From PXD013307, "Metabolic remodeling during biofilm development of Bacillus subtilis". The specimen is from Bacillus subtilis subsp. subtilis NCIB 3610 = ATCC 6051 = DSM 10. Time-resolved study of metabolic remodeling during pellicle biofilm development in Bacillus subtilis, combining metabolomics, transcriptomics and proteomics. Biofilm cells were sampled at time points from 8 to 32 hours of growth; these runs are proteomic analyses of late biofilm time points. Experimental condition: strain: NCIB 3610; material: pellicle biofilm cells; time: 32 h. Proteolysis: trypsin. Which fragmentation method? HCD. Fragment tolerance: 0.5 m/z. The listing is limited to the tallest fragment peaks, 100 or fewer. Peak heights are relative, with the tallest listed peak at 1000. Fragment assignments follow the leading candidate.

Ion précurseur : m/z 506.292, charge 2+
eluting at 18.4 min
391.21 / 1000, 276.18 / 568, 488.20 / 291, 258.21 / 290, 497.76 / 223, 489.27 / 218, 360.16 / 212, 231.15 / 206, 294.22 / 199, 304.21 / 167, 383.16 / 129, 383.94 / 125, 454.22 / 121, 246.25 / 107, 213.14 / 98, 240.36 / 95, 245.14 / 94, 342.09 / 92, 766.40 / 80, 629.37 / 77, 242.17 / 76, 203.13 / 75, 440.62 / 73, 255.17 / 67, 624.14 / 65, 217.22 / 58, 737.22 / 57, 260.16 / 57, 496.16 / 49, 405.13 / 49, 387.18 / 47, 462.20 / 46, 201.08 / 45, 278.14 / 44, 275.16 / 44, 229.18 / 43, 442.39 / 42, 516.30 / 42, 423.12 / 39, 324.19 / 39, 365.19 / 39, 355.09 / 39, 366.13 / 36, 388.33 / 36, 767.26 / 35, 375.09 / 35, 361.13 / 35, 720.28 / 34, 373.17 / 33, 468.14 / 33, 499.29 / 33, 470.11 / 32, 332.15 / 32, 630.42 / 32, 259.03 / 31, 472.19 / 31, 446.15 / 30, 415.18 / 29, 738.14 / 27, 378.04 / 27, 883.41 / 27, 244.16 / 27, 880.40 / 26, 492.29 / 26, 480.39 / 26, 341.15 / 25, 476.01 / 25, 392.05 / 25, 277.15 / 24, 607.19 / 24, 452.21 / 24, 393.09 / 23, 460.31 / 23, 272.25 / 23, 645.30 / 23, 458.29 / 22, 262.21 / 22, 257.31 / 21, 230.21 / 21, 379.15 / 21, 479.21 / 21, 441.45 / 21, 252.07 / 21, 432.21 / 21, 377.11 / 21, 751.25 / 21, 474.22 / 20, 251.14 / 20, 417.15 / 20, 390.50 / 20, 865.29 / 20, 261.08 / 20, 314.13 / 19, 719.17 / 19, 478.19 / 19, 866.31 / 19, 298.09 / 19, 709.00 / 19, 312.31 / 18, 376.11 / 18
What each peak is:
258.21 y2-NH3
383.16 b3
246.25 b2
766.40 y6
629.37 y5
496.16 b4
275.16 y2
516.30 y4
355.09 a3
767.26 y6 M+1
720.28 b6-NH3
630.42 y5 M+1
880.40 y7
607.19 b5-NH3
479.21 b4-NH3
Likeliest peptide: MNHLQLKK
Estimated confidence: 99%
Modifications: none; Monoisotopic mass: 1010.5695 Da; Intensity explained: 15%; Backbone bonds with an ion: 5 of 7; Measured neutral mass: 1010.569 Da